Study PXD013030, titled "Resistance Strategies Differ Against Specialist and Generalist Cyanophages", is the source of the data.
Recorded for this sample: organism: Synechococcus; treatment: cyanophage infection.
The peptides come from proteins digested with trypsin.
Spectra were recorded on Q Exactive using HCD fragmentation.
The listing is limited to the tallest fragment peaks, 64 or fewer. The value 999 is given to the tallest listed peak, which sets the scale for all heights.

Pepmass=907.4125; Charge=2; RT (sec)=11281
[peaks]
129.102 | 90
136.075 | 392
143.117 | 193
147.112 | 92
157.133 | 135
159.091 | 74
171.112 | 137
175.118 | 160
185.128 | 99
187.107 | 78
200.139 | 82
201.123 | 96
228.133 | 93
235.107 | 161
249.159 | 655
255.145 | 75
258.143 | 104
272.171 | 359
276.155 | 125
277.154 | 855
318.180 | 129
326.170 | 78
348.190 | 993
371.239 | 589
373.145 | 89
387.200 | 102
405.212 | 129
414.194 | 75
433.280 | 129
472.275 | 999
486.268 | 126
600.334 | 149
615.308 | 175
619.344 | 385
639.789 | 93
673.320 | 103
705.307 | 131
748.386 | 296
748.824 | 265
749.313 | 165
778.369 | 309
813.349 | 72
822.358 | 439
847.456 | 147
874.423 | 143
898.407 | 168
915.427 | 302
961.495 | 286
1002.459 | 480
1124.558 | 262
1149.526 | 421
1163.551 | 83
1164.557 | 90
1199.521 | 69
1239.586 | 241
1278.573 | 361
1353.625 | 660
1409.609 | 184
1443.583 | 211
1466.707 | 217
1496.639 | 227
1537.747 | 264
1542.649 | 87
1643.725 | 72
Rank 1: GIFSMEFSHYEDVPR (near certain, 99%)
Formula: C82H116N20O25S; Precursor mass error: -2.0 ppm; Matched intensity: 50%; Bonds covered: 13 of 14; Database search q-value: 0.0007; Observed mass: 1812.810 Da; Order not fixed by the main ion series: G1-I2
Annotation: 136.08 = immonium Y; 143.12 = a2; 171.11 = b2; 175.12 = y1; 235.11 = int FS; 255.15 = y2-NH3; 272.17 = y2; 318.18 = b3; 348.19 = int IFS; 371.24 = y3; 387.20 = b4-H2O; 405.21 = b4; 486.27 = y4; 615.31 = y5; 639.79 = y10 2+; 705.31 = y11 2+; 748.82 = y12 2+; 778.37 = y6; 813.35 = y13-H2O 2+; 822.36 = y13 2+; 898.41 = prec-H2O 2+; 915.43 = y7; 1002.46 = y8; 1149.53 = y9; 1199.52 = b10; 1278.57 = y10; 1409.61 = y11; 1443.58 = b12; 1496.64 = y12; 1542.65 = b13